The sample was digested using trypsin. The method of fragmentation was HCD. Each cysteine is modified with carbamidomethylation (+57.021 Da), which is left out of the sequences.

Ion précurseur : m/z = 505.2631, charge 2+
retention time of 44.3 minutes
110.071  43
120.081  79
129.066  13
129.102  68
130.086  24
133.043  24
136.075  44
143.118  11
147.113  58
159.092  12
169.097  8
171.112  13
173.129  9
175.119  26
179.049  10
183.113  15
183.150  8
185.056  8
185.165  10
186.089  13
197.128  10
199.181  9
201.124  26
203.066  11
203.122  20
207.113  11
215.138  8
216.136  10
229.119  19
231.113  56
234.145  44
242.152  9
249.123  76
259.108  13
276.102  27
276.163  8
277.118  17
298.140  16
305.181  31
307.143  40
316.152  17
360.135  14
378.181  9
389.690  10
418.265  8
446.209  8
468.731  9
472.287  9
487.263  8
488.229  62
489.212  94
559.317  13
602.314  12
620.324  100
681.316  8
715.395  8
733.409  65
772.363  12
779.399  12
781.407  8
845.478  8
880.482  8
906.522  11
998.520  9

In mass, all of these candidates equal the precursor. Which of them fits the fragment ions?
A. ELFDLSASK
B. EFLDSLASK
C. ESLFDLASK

Best fit: B
How many b and y ions match? 5 for A, 8 for B and 5 for C.

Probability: 0.99
Explained peaks: y1 = 147.113 | y2 = 234.145 | y3 = 305.181 | y4 = 418.265 | y6 = 620.324 | y7 = 733.409 | y8 = 880.482 | b2 = 277.118 | y1-H2O = 129.102 | y1-NH3 = 130.086 | y2-H2O = 216.136 | y4-NH3++ = 201.124 | y6-H2O = 602.314 | y7-H2O = 715.395 | b2-H2O = 259.108 | a2 = 249.123 | int(LDS-H2O) = 298.140 | int(LDS) = 316.152 | immonium F = 120.081